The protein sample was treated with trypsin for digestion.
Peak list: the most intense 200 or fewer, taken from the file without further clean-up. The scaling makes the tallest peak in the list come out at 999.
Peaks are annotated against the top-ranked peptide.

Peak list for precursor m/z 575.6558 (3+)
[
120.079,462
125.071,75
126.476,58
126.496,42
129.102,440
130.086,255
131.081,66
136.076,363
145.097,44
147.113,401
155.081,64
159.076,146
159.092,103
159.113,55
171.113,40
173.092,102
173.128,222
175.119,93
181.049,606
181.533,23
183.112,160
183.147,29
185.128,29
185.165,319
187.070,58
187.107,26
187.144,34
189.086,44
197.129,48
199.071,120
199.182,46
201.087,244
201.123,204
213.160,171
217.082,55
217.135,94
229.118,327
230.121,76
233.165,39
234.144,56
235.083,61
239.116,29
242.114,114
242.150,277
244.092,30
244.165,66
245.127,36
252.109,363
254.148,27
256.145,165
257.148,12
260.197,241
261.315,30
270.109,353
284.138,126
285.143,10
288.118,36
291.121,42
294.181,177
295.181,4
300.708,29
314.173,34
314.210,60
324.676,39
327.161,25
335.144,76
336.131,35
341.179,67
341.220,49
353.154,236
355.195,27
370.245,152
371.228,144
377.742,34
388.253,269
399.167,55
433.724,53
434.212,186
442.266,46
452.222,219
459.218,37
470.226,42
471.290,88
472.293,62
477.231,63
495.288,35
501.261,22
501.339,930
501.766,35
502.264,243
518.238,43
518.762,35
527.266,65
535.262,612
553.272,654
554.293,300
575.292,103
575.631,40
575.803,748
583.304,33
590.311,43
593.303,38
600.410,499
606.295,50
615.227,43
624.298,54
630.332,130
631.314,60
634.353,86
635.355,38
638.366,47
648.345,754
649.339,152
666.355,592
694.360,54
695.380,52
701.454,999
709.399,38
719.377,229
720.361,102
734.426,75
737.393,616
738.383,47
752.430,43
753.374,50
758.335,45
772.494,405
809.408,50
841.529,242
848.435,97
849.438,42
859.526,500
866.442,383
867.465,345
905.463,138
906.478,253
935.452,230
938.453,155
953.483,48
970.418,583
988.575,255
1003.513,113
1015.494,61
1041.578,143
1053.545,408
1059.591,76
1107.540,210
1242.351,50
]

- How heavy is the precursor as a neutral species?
  By the relation M = (m/z − 1.00728) × 3, M is 1723.946 Da.

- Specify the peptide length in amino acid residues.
  16 residues long.

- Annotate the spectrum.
  147.113  y(1) +K
260.197  y(2) +L
388.253  y(3) +Q
501.339  y(4) +L
600.410  y(5) +V
300.708  y(5)++
701.454  y(6) +T
772.494  y(7) +A
859.526  y(8) +S
988.575  y(9) +E
1059.591  y(10) +A
252.109  b(2) +NH
353.154  b(3) +T
452.222  b(4) +V
553.272  b(5) +T
666.355  b(6) +I
737.393  b(7) +A
866.442  b(8) +E
433.724  b(8)++
953.483  b(9) +S
477.231  b(9)++
129.102  y(1)-H2O
130.086  y(1)-NH3
370.245  y(3)-H2O
371.228  y(3)-NH3
377.742  y(7)-H2O++
841.529  y(8)-H2O
1041.578  y(10)-H2O
235.083  b(2)-NH3
335.144  b(3)-H2O
336.131  b(3)-NH3
434.212  b(4)-H2O
535.262  b(5)-H2O
648.345  b(6)-H2O
649.339  b(6)-NH3
324.676  b(6)-H2O++
719.377  b(7)-H2O
720.361  b(7)-NH3
848.435  b(8)-H2O
935.452  b(9)-H2O
1107.540  b(11)-H2O
709.399  a(7)
131.081  internal SA-CO
145.097  internal AT-CO
155.081  internal AT-H2O
159.076  internal SA
173.092  internal AT
173.128  internal TV-CO
183.112  internal TV-H2O
185.128  internal IA
185.165  internal VL-CO
189.086  internal ES-CO
199.071  internal ES-H2O
201.087  internal AE
201.123  internal TV
213.160  internal VL
217.082  internal ES
239.116  internal HT
242.150  internal LQ
270.109  internal AES-H2O
288.118  internal AES
314.173  internal IAE
314.210  internal VTI
341.220  internal VLQ
442.266  internal TVLQ
849.438  b(8)-H2O M+1

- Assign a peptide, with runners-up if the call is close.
  1. NHTVTIAESATVLQLK (confidence 0.99)

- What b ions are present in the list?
  b2, b3, b4, b5, b6, b7, b8 and b9.

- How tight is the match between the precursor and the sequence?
  theoretical_mz=575.6562; error=-0.7 ppm.

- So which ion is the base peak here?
  Peak m/z 701.454 -> y(6): the last 6 residues (TVLQLK), charge 1+.